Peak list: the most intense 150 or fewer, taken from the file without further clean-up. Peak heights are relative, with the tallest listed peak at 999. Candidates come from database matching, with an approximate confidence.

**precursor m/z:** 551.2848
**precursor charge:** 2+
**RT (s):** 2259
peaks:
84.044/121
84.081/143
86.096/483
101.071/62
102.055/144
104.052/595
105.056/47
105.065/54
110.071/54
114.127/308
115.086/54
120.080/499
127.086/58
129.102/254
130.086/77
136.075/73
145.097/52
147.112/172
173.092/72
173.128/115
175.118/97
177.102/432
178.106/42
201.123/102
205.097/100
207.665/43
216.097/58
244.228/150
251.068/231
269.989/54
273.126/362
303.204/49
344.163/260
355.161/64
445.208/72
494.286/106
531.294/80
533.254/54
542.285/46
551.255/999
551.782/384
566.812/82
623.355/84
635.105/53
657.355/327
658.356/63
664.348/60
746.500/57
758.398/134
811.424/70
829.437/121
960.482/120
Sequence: [+27.9949]-IMATPEQVGK [probable]
Modifications: formylation on the N-terminus
Formula: C47H80N12O16S
Monoisotopic mass: 1100.5536 Da
Cleavages seen: 6 of 9
Species: Homo sapiens
Measured neutral mass: 1100.555 Da
Stretches of unproven order: P5-Q7, V8-G9
Fragment annotation:
104.052	immonium M
86.096	immonium L/I
273.126	b2
657.355	y6
344.163	b3
129.102	y1-H2O
147.112	y1
102.055	immonium E
84.081	immonium K-NH3
758.398	y7
84.044	immonium E-H2O
829.437	y8
960.482	y9
130.086	y1-NH3
173.092	internal-AT
445.208	b4
811.424	y8-H2O
355.161	internal-PEQ
658.356	y6 13C
101.071	immonium Q
145.097	internal-AT-CO
303.204	y3
105.056	immonium M 13C
542.285	precursor-H2O 2+

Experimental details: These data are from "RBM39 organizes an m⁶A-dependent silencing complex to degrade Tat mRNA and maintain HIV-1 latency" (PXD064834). Sample: Homo sapiens. The study looks for host proteins that bind HIV-1 Tat RNA and help maintain latency. In latently infected J-Lat 10.6 cells, a biotinylated Tat-specific RNA probe was used for pull-down and compared with a control RNA probe. Bound proteins were identified by LC-MS/MS. Proteins were proteolysed with trypsin. The mass spectrometer used was Orbitrap Fusion Lumos, with HCD as the fragmentation method.